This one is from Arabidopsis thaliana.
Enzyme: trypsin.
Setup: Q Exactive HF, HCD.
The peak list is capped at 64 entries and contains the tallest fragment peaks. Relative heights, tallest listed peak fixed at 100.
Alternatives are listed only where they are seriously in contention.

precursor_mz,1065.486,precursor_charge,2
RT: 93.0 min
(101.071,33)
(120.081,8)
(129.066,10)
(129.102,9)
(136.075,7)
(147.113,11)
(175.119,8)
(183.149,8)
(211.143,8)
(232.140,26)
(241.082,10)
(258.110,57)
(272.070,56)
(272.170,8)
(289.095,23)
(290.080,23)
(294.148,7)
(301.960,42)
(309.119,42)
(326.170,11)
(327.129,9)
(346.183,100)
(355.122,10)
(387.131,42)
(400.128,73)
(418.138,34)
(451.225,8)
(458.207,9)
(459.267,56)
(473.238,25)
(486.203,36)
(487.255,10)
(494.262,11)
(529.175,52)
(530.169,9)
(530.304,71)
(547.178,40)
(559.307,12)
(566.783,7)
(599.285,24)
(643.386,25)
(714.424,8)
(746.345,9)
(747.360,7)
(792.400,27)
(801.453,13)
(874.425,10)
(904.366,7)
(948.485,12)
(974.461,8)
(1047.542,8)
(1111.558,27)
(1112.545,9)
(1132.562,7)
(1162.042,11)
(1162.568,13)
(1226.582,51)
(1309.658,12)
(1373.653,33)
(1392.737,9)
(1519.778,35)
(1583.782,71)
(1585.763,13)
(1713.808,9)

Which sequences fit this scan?
EC[Carbamidomethyl]QEPLFDYM[Oxidation]SALAINGR
Probability correct: 99%

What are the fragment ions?
346.183,y3
400.128,b3-H2O
1583.782,y14
530.304,y5
258.110,int. QE
272.070,b2-H2O
459.267,y4
529.175,b4-H2O
1226.582,y11
547.178,b4
1519.778,y14-CH4SO
418.138,b3
1373.653,y12
101.071,Imm-Q
792.400,y14^2+
1111.558,y10
232.140,y2
473.238,int. PLFD
643.386,y6
290.080,b2
289.095,int. C[Carbamidomethyl]Q
801.453,y8
1309.658,y12-CH4SO
948.485,y9
487.255,int. EPLF
211.143,int. PL
175.119,y1
120.081,Imm-F
183.149,int. PL-CO
714.424,y7
136.075,Imm-Y

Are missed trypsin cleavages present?
None present.

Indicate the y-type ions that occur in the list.
y1, y2, y3, y4, y5, y6, y7, y8, y9, y10, y11, y12 and y14.

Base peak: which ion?
What appears at m/z 346.183 is y3, namely the last 3 residues (NGR), charge 1+.

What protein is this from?
Alpha-L-fucosidase 2 (FUC95A, Q8L7W8), residues 450 to 467; the same sequence is also encoded elsewhere (other genes: 3).